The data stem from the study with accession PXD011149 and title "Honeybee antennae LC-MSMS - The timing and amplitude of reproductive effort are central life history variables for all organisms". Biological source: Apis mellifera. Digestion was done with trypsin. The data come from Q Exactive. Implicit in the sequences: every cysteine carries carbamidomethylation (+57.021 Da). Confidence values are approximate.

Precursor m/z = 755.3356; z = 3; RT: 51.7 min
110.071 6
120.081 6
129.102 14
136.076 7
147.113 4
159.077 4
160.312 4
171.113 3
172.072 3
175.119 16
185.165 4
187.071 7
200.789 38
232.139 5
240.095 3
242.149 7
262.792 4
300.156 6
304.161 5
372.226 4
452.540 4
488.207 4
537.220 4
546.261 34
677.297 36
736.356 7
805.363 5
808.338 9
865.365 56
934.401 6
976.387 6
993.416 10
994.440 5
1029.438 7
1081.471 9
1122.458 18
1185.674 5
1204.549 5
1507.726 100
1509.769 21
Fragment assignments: 175.12: y1; 304.16: y2; 546.26: y5; 677.30: y6; 808.34: y7; 865.37: y8; 993.42: y9; 1122.46: y10; 187.07: b2; 300.16: b3; 1029.44: b10; 976.39: y9-NH3; 488.21: y9-H2O++; 159.08: a2; 172.07: internal-GN; 242.15: internal-IQ
Top candidate: GEIQDSEGNVLEQGMMGNAER [99%]
Molecular formula: C89H146N28O37S2
Monoisotopic mass: 2262.9845 Da
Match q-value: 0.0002
Protein match: Neurobeachin isoform X1 (LOC724172, A0A7M7L674)
Taxon: Apis mellifera
Order not shown by the fragments: G1-E2, Q4-V10, G17-A19